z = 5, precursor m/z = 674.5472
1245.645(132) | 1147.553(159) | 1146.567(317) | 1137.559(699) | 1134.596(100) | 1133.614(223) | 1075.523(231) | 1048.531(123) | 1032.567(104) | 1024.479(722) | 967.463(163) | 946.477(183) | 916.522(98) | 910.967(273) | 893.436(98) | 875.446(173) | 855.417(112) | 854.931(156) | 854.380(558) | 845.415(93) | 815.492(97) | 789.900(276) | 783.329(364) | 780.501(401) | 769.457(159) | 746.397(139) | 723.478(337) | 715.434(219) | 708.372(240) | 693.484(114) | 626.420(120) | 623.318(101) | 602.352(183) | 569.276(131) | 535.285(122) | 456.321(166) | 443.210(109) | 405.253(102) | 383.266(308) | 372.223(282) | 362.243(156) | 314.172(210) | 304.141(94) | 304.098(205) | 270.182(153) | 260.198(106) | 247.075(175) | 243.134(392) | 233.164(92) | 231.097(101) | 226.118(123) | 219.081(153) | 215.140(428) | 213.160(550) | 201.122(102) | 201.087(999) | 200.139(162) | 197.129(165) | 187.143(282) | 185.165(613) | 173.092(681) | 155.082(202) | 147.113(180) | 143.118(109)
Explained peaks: y1 +K 147.113; y5 602.352; y6 +L 715.434; b3^2+ +KTD 173.092; b18^2+ 1048.531
Peptide call: KTDKPRPEDKDDLDVTELSNEDLLDQLVK, 0.60
Precursor neutral mass: 3367.700 Da
Another precursor seems to contribute: AELEYGLVAEAEAEAAEKK [z=3] - b2 201.087; b3 314.172; b8 875.446; y10 1075.523; b11 1146.567

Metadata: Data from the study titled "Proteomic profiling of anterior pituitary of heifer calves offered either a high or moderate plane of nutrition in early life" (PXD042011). Sample source (organism): Bos taurus. Sample details: material: anterior pituitary; treatment: high plane of nutrition; time: 21 weeks of age. The protease here was trypsin. The instrument in this experiment was Q Exactive HF; ions were fragmented by HCD.